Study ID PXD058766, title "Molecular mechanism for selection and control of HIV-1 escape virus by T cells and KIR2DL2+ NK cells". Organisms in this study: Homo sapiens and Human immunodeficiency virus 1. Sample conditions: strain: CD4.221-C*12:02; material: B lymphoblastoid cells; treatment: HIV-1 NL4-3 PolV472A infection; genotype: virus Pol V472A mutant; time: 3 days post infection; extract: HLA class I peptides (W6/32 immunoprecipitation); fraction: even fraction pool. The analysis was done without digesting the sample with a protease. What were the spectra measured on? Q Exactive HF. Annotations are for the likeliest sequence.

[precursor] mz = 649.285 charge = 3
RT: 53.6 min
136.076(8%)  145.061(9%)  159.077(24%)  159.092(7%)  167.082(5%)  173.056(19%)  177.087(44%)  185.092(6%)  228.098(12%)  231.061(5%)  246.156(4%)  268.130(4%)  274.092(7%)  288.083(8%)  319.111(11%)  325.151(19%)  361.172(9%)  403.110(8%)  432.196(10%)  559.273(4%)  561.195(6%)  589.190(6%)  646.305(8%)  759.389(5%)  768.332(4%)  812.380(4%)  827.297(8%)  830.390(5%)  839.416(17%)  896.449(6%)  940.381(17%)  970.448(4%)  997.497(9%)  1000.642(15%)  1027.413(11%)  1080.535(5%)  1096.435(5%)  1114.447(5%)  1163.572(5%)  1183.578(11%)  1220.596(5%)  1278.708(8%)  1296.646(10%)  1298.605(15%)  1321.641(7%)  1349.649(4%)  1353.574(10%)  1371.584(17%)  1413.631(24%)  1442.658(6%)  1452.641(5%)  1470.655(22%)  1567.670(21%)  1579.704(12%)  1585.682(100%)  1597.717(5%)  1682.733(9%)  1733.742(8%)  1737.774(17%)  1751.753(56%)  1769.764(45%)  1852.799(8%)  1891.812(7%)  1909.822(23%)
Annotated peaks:
  145.06 a2
  159.08 y2-H2O
  159.09 immonium W
  167.08 int(PS-H2O)
  173.06 b2
  177.09 y2
  185.09 int(PS)
  231.06 int(DD)
  288.08 b3
  361.17 y4
  403.11 b4
  561.20 a5
  589.19 b5
  827.30 b7
  940.38 b8
  1027.41 b9
  1096.44 b10-H2O
  1114.45 b10
  1353.57 b12-H2O
  1371.58 b12
  1442.66 a13
  1452.64 b13-H2O
  1470.66 b13
  1567.67 b14-H2O
  1585.68 b14
  1682.73 b15
  1751.75 b16-H2O
  1769.76 b16
  1852.80 b17-H2O
Shortlist:
1) GDDDWTHLSSKEVDPSTG - 0.99
Mods: none
Formula: C81H120N22O34
Theoretical neutral mass: 1944.8337 Da
Bonds covered: 13 of 17
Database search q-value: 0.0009
Protein: Sequestosome-1 (SQSTM1, Q13501)
Protein's organism: Homo sapiens
Precursor neutral mass: 1944.833 Da
Order taken from the database: G1-D2, T6-H7, K11-E12, T17-G18